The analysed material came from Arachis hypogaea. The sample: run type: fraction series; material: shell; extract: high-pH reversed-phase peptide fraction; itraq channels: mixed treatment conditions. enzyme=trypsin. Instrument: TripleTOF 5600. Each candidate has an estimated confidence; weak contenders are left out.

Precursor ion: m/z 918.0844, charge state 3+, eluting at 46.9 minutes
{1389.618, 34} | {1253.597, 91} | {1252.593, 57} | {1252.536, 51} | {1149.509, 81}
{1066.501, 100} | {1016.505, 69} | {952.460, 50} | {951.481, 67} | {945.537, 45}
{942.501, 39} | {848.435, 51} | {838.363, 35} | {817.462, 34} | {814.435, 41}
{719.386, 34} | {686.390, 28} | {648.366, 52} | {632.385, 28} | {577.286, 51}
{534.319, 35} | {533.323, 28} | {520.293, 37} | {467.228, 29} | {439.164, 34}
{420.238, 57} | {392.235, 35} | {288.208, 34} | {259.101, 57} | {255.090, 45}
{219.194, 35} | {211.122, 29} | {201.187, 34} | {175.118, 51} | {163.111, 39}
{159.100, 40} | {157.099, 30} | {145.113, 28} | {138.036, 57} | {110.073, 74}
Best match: [iTRAQ8plex]-SQGAAEADDLTHWDINFWSER (confidence 90%)
Elemental formula: C114[13C]7H174N33[15N]O40
Theoretical neutral mass: 2751.2832 Da
Precursor mass error: -18.8 ppm
Measured neutral mass: 2751.231 Da
Residues whose order the peaks leave open: S1-Q2, G3-A4, A7-T11, I15-E20
Peak annotations: {"H immonium": 110.073, "y(1)": 175.118, "y(7)-18^2": 467.228, "b(2)": 520.293, "b(4)": 648.366, "b(5)": 719.386, "b(6)": 848.435, "y(7)": 951.481, "b(8)-18": 1016.505, "y(8)": 1066.501, "y(9)": 1252.593, "y(10)": 1389.618}